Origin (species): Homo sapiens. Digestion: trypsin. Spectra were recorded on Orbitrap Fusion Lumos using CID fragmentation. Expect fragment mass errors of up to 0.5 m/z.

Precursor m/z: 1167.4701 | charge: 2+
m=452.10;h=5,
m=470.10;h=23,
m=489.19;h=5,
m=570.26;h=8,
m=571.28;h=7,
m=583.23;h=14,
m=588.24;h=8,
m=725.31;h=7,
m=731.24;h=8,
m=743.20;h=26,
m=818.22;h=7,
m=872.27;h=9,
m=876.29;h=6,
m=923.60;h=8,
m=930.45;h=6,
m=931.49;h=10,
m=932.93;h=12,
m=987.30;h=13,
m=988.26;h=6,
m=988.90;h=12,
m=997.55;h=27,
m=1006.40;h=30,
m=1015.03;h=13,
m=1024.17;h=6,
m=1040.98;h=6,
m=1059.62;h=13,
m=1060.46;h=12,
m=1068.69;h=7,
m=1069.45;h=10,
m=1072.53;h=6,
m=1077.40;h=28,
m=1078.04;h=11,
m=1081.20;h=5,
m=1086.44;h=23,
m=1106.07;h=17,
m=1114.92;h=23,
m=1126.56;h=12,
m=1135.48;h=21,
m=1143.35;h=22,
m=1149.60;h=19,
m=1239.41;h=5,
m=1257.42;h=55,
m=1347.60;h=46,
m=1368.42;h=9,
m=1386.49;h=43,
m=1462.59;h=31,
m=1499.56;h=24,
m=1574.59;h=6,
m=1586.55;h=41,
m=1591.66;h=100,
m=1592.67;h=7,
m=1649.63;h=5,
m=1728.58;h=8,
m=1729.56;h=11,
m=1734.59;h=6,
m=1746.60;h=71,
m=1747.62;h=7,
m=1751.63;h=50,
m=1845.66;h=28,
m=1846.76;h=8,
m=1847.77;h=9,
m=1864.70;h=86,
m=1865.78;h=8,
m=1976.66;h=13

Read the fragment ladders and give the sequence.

Converting the precursor at m/z 1167.4701 (2+) to neutral mass gives 2332.926 Da.

The y series is read from the C-terminus and starts from water plus a proton (19.018):
y? 470.10: +451.08 = a stretch of undetermined residues
y? 583.23: +113.13 = L/I
y? 743.20: +159.97 = C(+57.02)
y? 872.27: +129.07 = E
y? 987.30: +115.03 = D
y? 1143.35: +156.05 = R
y? 1257.42: +114.07 = N
y? 1386.49: +129.07 = E
y? 1499.56: +113.07 = L/I
y? 1586.55: +86.99 = S
y? 1746.60: +160.05 = C(+57.02)
y? 1845.66: +99.06 = V
y? 1976.66: +131.00 = M
Intact peptide (MH+) less the final y ion: 357.27 = tentatively K(+229.16)

b ladder (N-terminus first), start = proton (1.007):
b? 489.19: +488.18 = maybe K(+229.16) + M; order not shown
b? 588.24: +99.05 = V
b? 1077.40: +489.16 = a stretch of undetermined residues
b? 1347.60: +270.20 = maybe N + R; order not shown
b? 1462.59: +114.99 = D
b? 1591.66: +129.07 = E
b? 1751.63: +159.97 = C(+57.02)
b? 1864.70: +113.07 = L/I
Step from the final b ion to the whole peptide (MH+ - H2O): 451.22 = a stretch of undetermined residues

The steps fix <357.27>MVC[Carbamidomethyl]SLENRDEC[Carbamidomethyl]L<451.08>, where a mass stands for residues that they leave open. Any L could be I.

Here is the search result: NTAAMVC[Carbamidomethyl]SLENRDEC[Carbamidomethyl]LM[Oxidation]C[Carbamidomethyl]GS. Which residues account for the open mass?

357.27 Da is NTAA, whose residues add up to 357.165.
451.08 Da is M[Oxidation]C[Carbamidomethyl]GS, whose residues add up to 451.120.
The peptide's calculated mass is 2332.921 Da.

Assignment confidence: confident
Fragment assignments:
452.10 y4-H2O
470.10 y4
489.19 b5
570.26 b6-H2O
583.23 y5
588.24 b6
725.31 y6-H2O
731.24 b7-NH3
743.20 y6
818.22 b8-NH3
872.27 y7
876.29 b15(2+)
923.60 y15(2+)
930.45 b9-H2O
931.49 b9-NH3
932.93 b16(2+)
987.30 y8
988.26 y8 M+1
988.90 y16(2+)
1006.40 b17(2+)
1077.40 b10
1086.44 b18(2+)
1114.92 b19(2+)
1143.35 y9
1239.41 y10-H2O
1257.42 y10
1347.60 b12
1368.42 y11-H2O
1386.49 y11
1462.59 b13
1499.56 y12
1574.59 b14-NH3
1586.55 y13
1591.66 b14
1592.67 b14 M+1
1728.58 y14-H2O
1729.56 y14-NH3
1734.59 b15-NH3
1746.60 y14
1747.62 y14 M+1
1751.63 b15
1845.66 y15
1864.70 b16
1865.78 b16 M+1
1976.66 y16